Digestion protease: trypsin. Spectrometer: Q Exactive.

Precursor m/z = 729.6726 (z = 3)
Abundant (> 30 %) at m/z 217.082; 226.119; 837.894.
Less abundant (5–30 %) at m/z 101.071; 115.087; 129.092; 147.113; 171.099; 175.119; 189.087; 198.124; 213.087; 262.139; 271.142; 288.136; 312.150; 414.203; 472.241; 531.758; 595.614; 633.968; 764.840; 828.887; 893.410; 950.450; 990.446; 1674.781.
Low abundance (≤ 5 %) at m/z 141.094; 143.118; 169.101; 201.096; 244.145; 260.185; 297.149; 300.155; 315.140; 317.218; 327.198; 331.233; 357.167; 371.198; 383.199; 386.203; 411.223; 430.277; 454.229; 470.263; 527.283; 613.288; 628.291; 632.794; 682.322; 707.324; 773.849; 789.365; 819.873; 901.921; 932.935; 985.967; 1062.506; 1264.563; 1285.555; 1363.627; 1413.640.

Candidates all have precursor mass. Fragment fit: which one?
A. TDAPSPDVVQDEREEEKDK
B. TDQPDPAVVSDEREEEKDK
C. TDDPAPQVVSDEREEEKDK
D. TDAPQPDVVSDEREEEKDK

Candidate D. Matching b and y ions: 8 for A, 10 for B, 10 for C and 14 for D.

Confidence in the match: very high, 99%
Assigned peaks: y1 = 147.113, y2 = 262.139, y8 = 1062.506, y8^2+ = 531.758, y10 = 1264.563, y11 = 1363.627, y11^2+ = 682.322, y13^2+ = 789.365, y14 = 1674.781, y14^2+ = 837.894, y15^2+ = 901.921, y16^2+ = 950.450, y16^3+ = 633.968, y17^2+ = 985.967, b2 = 217.082, y14-H2O^2+ = 828.887, y15-NH3^2+ = 893.410, a2 = 189.087, internal PQ-CO = 198.124, internal PD = 213.087, internal PQ = 226.119, internal PDVV = 411.223, imm(Q) = 101.071